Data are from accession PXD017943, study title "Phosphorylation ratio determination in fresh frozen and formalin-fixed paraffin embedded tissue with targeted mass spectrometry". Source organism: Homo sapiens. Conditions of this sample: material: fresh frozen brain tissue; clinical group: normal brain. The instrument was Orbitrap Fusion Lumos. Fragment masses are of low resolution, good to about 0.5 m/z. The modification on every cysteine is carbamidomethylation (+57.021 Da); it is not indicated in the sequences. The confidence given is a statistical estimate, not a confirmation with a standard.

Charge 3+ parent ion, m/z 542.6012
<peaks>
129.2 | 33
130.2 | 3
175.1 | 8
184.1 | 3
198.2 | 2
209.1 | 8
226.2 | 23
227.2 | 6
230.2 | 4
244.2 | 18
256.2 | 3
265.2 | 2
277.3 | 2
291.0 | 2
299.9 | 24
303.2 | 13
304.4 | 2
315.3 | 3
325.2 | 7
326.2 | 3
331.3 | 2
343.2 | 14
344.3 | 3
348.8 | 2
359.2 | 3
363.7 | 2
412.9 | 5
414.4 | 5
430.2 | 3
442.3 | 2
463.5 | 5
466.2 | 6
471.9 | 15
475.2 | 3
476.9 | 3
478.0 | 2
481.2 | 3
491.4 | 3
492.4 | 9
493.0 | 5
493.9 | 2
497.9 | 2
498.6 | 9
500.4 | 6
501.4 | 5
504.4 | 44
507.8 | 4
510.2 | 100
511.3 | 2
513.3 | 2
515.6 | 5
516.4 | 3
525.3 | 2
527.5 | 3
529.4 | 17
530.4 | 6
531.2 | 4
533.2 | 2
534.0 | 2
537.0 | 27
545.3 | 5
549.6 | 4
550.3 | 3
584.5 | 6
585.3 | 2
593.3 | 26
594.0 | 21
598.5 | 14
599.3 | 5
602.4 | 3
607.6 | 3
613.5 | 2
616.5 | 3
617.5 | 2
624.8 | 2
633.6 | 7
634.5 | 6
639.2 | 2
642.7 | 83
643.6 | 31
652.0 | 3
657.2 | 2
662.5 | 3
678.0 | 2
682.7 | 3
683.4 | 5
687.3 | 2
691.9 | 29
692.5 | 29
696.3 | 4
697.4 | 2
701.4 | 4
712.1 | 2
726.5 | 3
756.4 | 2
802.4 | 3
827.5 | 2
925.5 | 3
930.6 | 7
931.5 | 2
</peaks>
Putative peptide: GGAGVAMAVWSLLS[Phospho]AR
Match confidence: 0.45
Not ruled out: GGAGVAMAVWS[Phospho]LLSAR (confidence 0.05); another sequence or form (confidence 0.50)
The fragments leave the site open.
Neutral mass: 1624.782 Da
Marked peaks, taking the likeliest candidate: 175.1 y_1 | 642.7 y_11(2+) | 692.5 y_12(2+) | 594.0 y_11-H3PO4(2+) | 598.5 b_13-H2O(2+) or y_10-H2O(2+) | 510.2 precursor-H3PO4(3+) | 537.0 precursor-H2O(3+)